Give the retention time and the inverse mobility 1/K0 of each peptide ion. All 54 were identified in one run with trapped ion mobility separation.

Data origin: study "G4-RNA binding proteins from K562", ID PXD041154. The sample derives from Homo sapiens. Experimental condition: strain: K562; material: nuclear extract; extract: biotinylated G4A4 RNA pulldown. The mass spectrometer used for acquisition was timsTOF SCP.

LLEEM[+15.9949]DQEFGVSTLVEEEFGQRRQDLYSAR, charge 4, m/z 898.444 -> 1/K0 1.055, RT 37.7 min
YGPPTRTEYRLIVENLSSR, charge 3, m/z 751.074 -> 1/K0 0.908, RT 28.5 min
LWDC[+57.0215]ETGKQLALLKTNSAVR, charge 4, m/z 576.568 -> 1/K0 0.885, RT 26.2 min
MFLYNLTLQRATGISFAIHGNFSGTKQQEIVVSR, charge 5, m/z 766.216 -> 1/K0 0.999, RT 37.0 min
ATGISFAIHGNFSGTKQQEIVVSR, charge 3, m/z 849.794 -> 1/K0 1.009, RT 25.8 min
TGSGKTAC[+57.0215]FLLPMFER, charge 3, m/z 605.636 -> 1/K0 0.798, RT 34.8 min
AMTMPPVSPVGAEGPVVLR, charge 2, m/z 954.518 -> 1/K0 1.129, RT 32.0 min
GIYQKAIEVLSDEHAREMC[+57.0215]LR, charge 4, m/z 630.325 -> 1/K0 0.861, RT 31.9 min
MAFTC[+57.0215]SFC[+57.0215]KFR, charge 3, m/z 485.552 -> 1/K0 0.764, RT 25.6 min
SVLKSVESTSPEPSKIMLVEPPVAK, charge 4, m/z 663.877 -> 1/K0 0.966, RT 26.6 min
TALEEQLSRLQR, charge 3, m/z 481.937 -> 1/K0 0.752, RT 24.6 min
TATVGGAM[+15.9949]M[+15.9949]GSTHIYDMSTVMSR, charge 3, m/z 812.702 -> 1/K0 1.043, RT 24.3 min
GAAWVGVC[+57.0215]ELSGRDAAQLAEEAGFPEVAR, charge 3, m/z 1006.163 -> 1/K0 1.175, RT 40.8 min
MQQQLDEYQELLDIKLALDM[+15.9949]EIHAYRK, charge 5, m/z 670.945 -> 1/K0 0.871, RT 41.2 min
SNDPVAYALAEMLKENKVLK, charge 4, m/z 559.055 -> 1/K0 0.840, RT 40.9 min
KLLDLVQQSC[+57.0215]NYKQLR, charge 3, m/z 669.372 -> 1/K0 0.916, RT 24.7 min
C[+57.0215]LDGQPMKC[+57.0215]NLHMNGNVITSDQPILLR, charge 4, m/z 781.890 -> 1/K0 0.998, RT 28.6 min
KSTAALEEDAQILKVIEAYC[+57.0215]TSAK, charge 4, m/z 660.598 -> 1/K0 0.877, RT 39.1 min
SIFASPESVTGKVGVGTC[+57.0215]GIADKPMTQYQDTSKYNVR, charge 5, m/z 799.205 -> 1/K0 1.042, RT 26.7 min
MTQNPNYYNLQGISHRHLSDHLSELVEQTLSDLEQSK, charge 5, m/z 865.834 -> 1/K0 1.047, RT 42.1 min
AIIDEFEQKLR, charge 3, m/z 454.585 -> 1/K0 0.767, RT 30.4 min
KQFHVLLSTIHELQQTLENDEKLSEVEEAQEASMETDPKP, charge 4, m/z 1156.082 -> 1/K0 1.041, RT 42.1 min
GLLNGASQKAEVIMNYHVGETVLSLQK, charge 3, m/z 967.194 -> 1/K0 1.131, RT 34.7 min
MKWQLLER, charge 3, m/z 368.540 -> 1/K0 0.709, RT 25.5 min
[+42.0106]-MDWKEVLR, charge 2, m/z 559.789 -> 1/K0 0.877, RT 34.8 min
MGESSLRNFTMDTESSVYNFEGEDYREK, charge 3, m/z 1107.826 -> 1/K0 1.165, RT 32.2 min
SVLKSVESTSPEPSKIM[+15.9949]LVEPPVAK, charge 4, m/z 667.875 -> 1/K0 0.967, RT 24.6 min
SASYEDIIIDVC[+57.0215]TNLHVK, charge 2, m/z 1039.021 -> 1/K0 1.248, RT 40.7 min
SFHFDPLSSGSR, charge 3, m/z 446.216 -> 1/K0 0.744, RT 24.9 min
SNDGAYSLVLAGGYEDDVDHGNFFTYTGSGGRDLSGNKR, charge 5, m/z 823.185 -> 1/K0 1.033, RT 32.9 min
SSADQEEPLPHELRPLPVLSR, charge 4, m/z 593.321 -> 1/K0 0.888, RT 26.6 min
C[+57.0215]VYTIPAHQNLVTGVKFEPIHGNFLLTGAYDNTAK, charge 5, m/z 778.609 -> 1/K0 1.006, RT 33.4 min
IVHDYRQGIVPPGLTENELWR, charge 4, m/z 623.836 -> 1/K0 0.937, RT 30.4 min
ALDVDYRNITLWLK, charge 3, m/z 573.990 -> 1/K0 0.807, RT 39.3 min
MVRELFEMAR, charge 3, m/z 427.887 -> 1/K0 0.763, RT 25.9 min
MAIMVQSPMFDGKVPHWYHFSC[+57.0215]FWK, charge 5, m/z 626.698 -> 1/K0 0.899, RT 38.1 min
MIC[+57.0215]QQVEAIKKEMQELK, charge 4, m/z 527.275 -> 1/K0 0.795, RT 31.5 min
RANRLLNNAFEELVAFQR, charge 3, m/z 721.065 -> 1/K0 0.885, RT 35.4 min
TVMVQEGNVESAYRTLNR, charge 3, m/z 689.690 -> 1/K0 0.927, RT 24.6 min
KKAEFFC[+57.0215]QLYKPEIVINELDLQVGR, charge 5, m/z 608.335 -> 1/K0 0.885, RT 36.7 min
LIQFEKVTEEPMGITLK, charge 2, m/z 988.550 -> 1/K0 1.215, RT 31.8 min
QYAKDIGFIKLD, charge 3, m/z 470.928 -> 1/K0 0.756, RT 27.9 min
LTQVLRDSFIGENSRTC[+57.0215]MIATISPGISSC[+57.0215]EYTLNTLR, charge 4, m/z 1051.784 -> 1/K0 1.203, RT 35.8 min
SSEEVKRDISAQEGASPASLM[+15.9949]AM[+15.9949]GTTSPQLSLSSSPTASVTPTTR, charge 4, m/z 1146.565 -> 1/K0 0.975, RT 31.2 min
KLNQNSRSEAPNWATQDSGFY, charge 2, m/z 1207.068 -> 1/K0 1.218, RT 24.6 min
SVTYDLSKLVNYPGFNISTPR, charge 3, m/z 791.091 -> 1/K0 0.986, RT 38.4 min
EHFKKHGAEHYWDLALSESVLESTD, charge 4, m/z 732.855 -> 1/K0 0.854, RT 29.5 min
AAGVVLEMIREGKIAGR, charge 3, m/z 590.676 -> 1/K0 0.846, RT 28.5 min
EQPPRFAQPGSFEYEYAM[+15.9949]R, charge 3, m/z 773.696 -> 1/K0 0.899, RT 25.6 min
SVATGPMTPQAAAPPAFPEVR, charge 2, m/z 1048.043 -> 1/K0 1.170, RT 28.6 min
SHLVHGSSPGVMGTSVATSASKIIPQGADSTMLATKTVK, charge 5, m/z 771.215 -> 1/K0 1.073, RT 26.1 min
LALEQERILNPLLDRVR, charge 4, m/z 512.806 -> 1/K0 0.819, RT 31.2 min
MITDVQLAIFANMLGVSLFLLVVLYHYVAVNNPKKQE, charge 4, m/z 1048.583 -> 1/K0 1.208, RT 43.0 min
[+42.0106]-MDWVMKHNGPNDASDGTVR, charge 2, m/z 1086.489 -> 1/K0 1.196, RT 28.2 min